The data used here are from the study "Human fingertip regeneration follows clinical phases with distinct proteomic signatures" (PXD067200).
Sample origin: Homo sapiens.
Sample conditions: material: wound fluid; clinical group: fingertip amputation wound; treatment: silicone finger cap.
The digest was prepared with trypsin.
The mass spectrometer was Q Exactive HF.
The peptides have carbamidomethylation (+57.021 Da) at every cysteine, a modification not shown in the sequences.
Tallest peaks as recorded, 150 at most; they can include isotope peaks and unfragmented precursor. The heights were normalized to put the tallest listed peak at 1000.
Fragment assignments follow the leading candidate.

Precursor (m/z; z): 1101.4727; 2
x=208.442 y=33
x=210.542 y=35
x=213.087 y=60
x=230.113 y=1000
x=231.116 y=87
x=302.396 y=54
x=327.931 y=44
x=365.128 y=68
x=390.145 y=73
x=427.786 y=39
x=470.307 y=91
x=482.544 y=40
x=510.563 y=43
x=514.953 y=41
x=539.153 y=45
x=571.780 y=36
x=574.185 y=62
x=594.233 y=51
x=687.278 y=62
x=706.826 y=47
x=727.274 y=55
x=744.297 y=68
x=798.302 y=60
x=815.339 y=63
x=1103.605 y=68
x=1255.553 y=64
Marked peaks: y2 230.113, y3 390.145, y5 594.233, b4 574.185, b5 687.278, b6 744.297, b7 815.339, y2-NH3 213.087, b6-NH3 727.274, b7-NH3 798.302, internal MV 231.116, internal FGC 365.128
Proposed sequence: (+42.01)-QCQDLGAFTESMVVFGCPN, toss-up, 40% / something else, toss-up, 60%
Observed mass: 2200.931 Da